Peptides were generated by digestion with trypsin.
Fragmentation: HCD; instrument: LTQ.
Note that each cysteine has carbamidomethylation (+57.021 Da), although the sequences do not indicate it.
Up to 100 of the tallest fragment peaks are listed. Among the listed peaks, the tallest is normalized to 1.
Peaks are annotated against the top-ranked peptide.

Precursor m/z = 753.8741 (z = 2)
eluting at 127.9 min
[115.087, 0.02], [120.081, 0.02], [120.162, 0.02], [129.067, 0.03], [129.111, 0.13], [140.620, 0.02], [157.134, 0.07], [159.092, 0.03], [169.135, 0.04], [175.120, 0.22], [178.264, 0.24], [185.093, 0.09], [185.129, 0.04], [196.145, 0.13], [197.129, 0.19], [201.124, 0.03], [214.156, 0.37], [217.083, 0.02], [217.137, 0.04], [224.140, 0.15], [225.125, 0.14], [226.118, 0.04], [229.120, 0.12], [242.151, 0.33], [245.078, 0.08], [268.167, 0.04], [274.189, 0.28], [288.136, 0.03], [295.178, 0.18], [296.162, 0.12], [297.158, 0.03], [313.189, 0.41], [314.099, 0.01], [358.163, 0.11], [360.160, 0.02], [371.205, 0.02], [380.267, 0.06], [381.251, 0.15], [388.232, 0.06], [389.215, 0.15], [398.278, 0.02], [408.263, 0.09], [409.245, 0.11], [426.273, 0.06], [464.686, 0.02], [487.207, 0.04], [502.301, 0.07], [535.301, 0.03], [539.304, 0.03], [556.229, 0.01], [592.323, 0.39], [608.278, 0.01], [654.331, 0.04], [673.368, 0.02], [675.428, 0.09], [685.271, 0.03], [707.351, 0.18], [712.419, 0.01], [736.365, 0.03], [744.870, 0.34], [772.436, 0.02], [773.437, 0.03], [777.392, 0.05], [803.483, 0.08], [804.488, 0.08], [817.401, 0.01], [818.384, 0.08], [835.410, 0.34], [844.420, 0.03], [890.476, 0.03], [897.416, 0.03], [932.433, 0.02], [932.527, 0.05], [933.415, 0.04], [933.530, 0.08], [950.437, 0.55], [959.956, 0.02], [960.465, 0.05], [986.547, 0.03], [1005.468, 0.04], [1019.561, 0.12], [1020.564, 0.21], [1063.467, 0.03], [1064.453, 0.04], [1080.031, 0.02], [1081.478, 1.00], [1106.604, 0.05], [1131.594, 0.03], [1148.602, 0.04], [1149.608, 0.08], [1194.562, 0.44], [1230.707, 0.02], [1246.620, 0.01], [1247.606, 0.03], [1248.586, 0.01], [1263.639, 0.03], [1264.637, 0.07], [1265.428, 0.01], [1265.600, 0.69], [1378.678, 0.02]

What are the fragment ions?
175.120: y1, 274.189: y2, 388.232: y3, 535.301: y4, 592.323: y5, 707.351: y6, 835.410: y7, 950.437: y8, 1081.478: y9, 1194.562: y10, 1265.600: y11, 1378.678: y12, 242.151: b2, 313.189: b3, 426.273: b4, 371.205: y3-NH3, 817.401: y7-H2O, 818.384: y7-NH3, 932.433: y8-H2O, 933.415: y8-NH3, 1063.467: y9-H2O, 1064.453: y9-NH3, 224.140: b2-H2O, 225.125: b2-NH3, 295.178: b3-H2O, 296.162: b3-NH3, 408.263: b4-H2O, 409.245: b4-NH3, 539.304: b5-H2O, 654.331: b6-H2O, 897.416: b8-H2O, 214.156: a2, 398.278: a4, 744.870: prec-H2O^2, 157.134: LA-CO internal, 185.129: LA internal, 360.160: IMD internal, 120.081: F immonium

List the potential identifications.
QLAIMDQDGFNVR (firm, 99%)

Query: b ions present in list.
b2, b3 and b4.